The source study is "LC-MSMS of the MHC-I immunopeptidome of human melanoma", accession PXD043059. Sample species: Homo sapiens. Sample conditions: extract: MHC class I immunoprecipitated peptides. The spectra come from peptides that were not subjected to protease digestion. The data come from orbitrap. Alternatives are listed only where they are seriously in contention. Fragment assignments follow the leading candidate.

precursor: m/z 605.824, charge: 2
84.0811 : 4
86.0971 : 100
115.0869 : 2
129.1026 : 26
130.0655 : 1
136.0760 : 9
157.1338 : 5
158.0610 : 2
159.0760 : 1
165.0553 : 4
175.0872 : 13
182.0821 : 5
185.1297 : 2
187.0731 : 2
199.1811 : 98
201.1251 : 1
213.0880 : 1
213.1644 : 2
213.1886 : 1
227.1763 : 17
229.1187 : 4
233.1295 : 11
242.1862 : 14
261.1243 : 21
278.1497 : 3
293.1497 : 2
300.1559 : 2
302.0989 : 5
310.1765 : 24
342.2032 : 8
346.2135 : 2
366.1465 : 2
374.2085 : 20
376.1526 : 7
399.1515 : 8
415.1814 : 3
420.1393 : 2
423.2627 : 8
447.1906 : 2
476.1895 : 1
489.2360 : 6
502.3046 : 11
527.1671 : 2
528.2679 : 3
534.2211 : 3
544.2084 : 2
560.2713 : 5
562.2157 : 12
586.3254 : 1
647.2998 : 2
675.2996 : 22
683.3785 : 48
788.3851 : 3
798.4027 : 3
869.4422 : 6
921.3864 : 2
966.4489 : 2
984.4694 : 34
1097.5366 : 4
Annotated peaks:
182.0821  y1 +Y
310.1765  y2 +K
423.2627  y3 +L
586.3254  y4 +Y
683.3785  y5 +P
798.4027  y6 +D
869.4422  y7 +A
984.4694  y8 +D
227.1763  b2 +LI
342.2032  b3 +D
528.2679  b5 +AD
788.3851  b7 +PY
293.1497  y2-NH3
199.1811  a2
159.0760  int. DA-CO
187.0731  int. DA
201.1251  int. ID-CO
213.0880  int. DP
229.1187  int. ID
233.1295  int. PY-CO
242.1862  int. LK
261.1243  int. PY
300.1559  int. IDA
302.0989  int. DAD
374.2085  int. PYL
376.1526  int. DPY
399.1515  int. DADP
415.1814  int. IDAD
447.1906  int. ADPY
489.2360  int. DPYL
502.3046  int. PYLK
84.0811  imm(K-NH3)
86.0971  imm(L/I)
136.0760  imm(Y)
Putative peptide: LIDADPYLKY
Estimated confidence: 99%
Not ruled out: nothing close
PTMs: none; Elemental formula: C58H87N11O17; Monoisotopic mass: 1209.6281 Da; Matched intensity: 80%; Cleavages seen: 8 of 9; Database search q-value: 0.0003; Source protein: Cyclin-A2 (CCNA2, P20248); Protein positions: 341-350; Species: Homo sapiens; Precursor neutral mass: 1209.633 Da